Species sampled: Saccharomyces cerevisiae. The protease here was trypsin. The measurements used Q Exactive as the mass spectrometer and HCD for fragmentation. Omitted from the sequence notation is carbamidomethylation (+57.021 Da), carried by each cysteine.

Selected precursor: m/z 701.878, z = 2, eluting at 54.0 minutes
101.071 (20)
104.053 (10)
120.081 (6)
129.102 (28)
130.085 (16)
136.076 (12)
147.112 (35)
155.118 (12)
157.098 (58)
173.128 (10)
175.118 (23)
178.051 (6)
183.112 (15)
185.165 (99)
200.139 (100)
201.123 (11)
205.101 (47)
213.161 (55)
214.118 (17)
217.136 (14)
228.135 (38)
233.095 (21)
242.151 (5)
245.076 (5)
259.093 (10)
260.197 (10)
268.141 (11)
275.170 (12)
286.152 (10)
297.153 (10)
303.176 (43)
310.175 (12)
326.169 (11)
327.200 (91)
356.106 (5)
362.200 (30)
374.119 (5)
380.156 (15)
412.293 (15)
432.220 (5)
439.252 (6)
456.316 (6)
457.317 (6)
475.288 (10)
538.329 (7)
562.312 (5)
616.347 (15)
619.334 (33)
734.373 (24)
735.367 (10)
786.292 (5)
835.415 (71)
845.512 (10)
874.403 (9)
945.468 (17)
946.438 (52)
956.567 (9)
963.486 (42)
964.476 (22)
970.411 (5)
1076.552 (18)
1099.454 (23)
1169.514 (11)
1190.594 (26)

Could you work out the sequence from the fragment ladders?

Taking the precursor at m/z 701.878 with its charge of 2+, we get a neutral mass of 1401.741 Da.

The y-ion series, read from the C-terminus, with a start of 19.018 (water plus a proton):
y1 147.112: +128.094 = K
y? 275.170: +128.058 = a gap, perhaps Q, or A + G
y? 362.200: +87.030 = S
y? 475.288: +113.088 = L/I
y? 562.312: +87.024 = S
y? 619.334: +57.022 = G
y? 734.373: +115.039 = D
y? 835.415: +101.042 = T
y? 963.486: +128.071 = Q
y? 1076.552: +113.066 = L/I
y? 1190.594: +114.042 = N
From the last y ion to the intact peptide (MH+): 212.15 = a gap, perhaps L/I + V

Here is the b series, read from the N-terminus and starting from a proton (1.007):
b2 213.161: +212.154 = a gap, perhaps L/I + V
b3 327.200: +114.039 = N

Combined: <212.154>NLQTDGSLS<128.058>K. These steps give only the mass of each gap. Mass does not tell L from I, so L stands for either.

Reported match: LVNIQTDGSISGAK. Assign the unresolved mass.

The gap of 212.154 is LV, calculated 212.152.
The gap of 128.058 is GA, calculated 128.059.
Whole peptide: calculated 1401.746 Da, measured 1401.741.

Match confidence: 99%
Assigned peaks:
- 101.07: imm Q
- 129.10: y1-H2O+
- 130.09: y1-NH3+
- 147.11: y1+
- 185.17: a2+
- 200.14: y2-H2O+
- 201.12: y2-NH3+
- 213.16: b2+
- 214.12: internal VN
- 228.14: internal NI
- 242.15: internal IQ
- 275.17: y3+
- 310.18: y7++
- 327.20: b3+
- 362.20: y4+
- 475.29: y5+
- 562.31: y6+
- 619.33: y7+
- 734.37: y8+
- 835.42: y9+
- 945.47: y10-H2O+
- 946.44: y10-NH3+
- 963.49: y10+
- 1076.55: y11+
- 1190.59: y12+